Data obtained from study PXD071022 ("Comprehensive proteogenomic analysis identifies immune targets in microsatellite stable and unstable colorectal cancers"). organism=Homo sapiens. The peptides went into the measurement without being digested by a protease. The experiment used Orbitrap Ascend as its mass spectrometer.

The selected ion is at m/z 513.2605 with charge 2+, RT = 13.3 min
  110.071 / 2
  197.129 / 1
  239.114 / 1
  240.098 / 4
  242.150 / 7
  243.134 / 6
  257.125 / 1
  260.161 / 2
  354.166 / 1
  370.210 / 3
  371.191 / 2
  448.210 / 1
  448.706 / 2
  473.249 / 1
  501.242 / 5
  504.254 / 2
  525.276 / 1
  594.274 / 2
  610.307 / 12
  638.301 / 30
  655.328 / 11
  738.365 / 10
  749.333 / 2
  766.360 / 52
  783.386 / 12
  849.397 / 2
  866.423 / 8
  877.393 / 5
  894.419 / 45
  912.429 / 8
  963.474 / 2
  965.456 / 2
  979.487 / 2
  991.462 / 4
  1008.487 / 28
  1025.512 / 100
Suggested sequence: REGGTHQQL
Confidence: 0.99
Mods: none; Error: +1.4 ppm; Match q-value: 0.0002; Organism: Homo sapiens; Measured neutral mass: 1024.506 Da; Residues the ladder does not order: R1-T5
Interpreted peaks:
  110.071 / 2 imm(H)
  197.129 / 1 unknown
  239.114 / 1 internal TH
  240.098 / 4 unknown
  242.150 / 7 y2-H2O
  243.134 / 6 y2-NH3
  257.125 / 1 internal QQ
  260.161 / 2 y2
  354.166 / 1 unknown
  370.210 / 3 y3-H2O
  371.191 / 2 y3-NH3
  448.210 / 1 unknown
  448.706 / 2 unknown
  473.249 / 1 a5
  501.242 / 5 b5
  504.254 / 2 precursor-H2O^2
  525.276 / 1 y4
  594.274 / 2 unknown
  610.307 / 12 a6
  638.301 / 30 b6
  655.328 / 11 unknown
  738.365 / 10 a7
  749.333 / 2 b7-NH3
  766.360 / 52 b7
  783.386 / 12 unknown
  849.397 / 2 unknown
  866.423 / 8 a8
  877.393 / 5 b8-NH3
  894.419 / 45 b8
  912.429 / 8 unknown
  963.474 / 2 unknown
  965.456 / 2 unknown
  979.487 / 2 unknown
  991.462 / 4 unknown
  1008.487 / 28 unknown
  1025.512 / 100 precursor